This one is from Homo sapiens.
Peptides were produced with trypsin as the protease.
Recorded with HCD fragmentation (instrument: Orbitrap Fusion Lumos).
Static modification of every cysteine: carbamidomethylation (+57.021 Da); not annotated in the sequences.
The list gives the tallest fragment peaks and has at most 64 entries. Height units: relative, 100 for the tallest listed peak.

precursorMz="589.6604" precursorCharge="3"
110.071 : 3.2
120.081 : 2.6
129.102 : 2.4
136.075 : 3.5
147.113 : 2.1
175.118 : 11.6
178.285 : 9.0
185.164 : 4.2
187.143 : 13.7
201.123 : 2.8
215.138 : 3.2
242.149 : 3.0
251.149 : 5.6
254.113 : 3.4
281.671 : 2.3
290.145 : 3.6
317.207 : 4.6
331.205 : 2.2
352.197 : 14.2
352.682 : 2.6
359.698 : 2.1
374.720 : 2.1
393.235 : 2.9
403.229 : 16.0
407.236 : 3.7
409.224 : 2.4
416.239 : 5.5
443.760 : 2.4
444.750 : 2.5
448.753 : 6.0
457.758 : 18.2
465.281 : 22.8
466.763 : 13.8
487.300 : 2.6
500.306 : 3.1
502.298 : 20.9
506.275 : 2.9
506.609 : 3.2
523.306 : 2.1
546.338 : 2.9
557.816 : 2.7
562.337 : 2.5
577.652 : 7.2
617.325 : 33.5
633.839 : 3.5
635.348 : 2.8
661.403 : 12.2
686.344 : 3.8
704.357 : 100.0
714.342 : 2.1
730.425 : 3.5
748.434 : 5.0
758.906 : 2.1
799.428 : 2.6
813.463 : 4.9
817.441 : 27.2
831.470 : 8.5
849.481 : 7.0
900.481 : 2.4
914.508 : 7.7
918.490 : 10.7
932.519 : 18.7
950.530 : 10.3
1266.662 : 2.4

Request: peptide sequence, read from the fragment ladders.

Converting the precursor at m/z 589.6604 (3+) to neutral mass gives 1765.959 Da.

y series, C-terminal end first, starting from the mass of water plus a proton (19.018):
y1 175.118: +156.100 = R
y2 290.145: +115.027 = D
y3 403.229: +113.084 = L/I
y4 502.298: +99.069 = V
y5 617.325: +115.027 = D
y6 704.357: +87.032 = S
y7 817.441: +113.084 = L/I
y8 918.490: +101.049 = T
End of the y ladder to MH+: 848.48 = unidentified residues

Series: b; read from: N-terminus; start: a proton (1.007):
b2 215.138: +214.131 = possibly L/I + T
b3 352.197: +137.059 = H
b4 465.281: +113.084 = L/I
b5 562.337: +97.056 = P
b6 661.403: +99.066 = V
b7 748.434: +87.031 = S
b8 849.481: +101.047 = T
b9 950.530: +101.049 = T

Partial sequence: (214.131 Da)HLPVSTTLSDVLDR. Any L could be I.

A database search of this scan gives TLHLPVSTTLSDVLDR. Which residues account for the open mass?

214.131 = TL (calculated 214.132)
Whole peptide: calculated 1765.957 Da, measured 1765.959.

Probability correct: 99%
Interpreted peaks: 110.071 imm. H | 175.118 y1 | 187.143 a2 | 201.123 int. LS | 215.138 b2 | 251.149 int. LH | 281.671 b5 2+ | 290.145 y2 | 331.205 b6 2+ | 352.197 b3 | 352.682 y6 2+ | 374.720 b7 2+ | 403.229 y3 | 409.224 y7 2+ | 416.239 b8-H2O 2+ | 465.281 b4 | 466.763 b9-H2O 2+ | 502.298 y4 | 523.306 b10-H2O 2+ | 562.337 b5 | 617.325 y5 | 661.403 b6 | 686.344 y6-H2O | 704.357 y6 | 730.425 b7-H2O | 748.434 b7 | 799.428 y7-H2O | 817.441 y7 | 831.470 b8-H2O | 849.481 b8 | 900.481 y8-H2O | 918.490 y8 | 932.519 b9-H2O | 950.530 b9